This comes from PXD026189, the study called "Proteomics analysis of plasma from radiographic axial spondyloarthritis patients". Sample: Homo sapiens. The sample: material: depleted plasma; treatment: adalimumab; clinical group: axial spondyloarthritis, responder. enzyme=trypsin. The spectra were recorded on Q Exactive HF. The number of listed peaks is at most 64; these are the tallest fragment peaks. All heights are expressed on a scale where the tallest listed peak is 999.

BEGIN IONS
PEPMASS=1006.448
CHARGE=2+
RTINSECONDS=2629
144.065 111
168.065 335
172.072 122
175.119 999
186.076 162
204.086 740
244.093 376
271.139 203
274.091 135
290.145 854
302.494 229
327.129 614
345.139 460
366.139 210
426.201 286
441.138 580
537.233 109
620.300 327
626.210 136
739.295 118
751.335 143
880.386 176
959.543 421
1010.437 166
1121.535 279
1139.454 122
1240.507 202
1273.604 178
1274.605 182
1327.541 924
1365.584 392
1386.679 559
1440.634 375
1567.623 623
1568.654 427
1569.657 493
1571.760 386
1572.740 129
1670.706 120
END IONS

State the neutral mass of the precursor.
2010.881 Da = 2 × (m/z − 1.00728).

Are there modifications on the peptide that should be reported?
Yes, the following: trioxidation on C16.

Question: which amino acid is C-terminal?
Arginine (R).

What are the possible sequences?
GNVATEISTERDLGQC(triox)DR 0.90

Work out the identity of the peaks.
172.072 b2, 175.119 y1, 271.139 b3, 290.145 y2, 426.201 b5-NH3, 441.138 y3, 626.210 y5, 739.295 y6, 1010.437 y8, 1139.454 y9, 1240.507 y10, 1273.604 b12, 1274.605 b12+i, 1327.541 y11, 1386.679 b13, 1440.634 y12, 1569.657 y13, 1571.760 b15, 1670.706 y14

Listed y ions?
y1, y2, y3, y5, y6, y8, y9, y10, y11, y12, y13 and y14.